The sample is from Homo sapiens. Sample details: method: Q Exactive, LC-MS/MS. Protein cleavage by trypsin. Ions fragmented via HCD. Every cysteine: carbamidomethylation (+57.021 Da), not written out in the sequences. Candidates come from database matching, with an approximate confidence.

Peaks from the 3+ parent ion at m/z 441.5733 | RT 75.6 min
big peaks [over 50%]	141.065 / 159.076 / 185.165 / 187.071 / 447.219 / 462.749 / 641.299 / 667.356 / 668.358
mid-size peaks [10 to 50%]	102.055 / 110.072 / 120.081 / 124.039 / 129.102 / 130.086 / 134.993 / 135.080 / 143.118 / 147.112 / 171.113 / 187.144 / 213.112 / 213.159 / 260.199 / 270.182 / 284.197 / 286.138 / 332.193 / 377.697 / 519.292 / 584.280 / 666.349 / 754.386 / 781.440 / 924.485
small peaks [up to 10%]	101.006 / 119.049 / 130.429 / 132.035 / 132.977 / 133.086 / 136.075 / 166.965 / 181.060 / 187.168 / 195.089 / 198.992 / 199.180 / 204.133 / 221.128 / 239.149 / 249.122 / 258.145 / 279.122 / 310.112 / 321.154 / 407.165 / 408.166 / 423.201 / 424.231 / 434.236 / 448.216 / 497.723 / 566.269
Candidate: GEVLGLLGHN[+0.9840]GAGK 65% / GEVIGLLGHN[+0.9840]GAGK 30%
These differ only by I and L, which have the same mass.
Observed mass: 1321.698 Da
Assigned peaks, taking the likeliest candidate: 147.112: y1 +K; 204.133: y2 +G; 332.193: y4 +GA; 447.219: y5 +N[+0.9840]; 584.280: y6 +H; 641.299: y7 +G; 321.154: y7(2+); 754.386: y8 +L; 377.697: y8(2+); 434.236: y9(2+) +L; 924.485: y10 +G; 462.749: y10(2+); 519.292: y11(2+) +L; 187.071: b2 +GE; 286.138: b3 +V; 129.102: y1-H2O; 130.086: y1-NH3; 159.076: a2; 258.145: a3; 143.118: int. LG-CO; 171.113: int. LG; 185.165: int. VL-CO; 195.089: int. GH; 213.159: int. VL; 270.182: int. VLG; 284.197: int. LGL; 310.112: int. GHN[+0.9840]; 423.201: int. LGHN[+0.9840]; 102.055: immonium E; 110.072: immonium H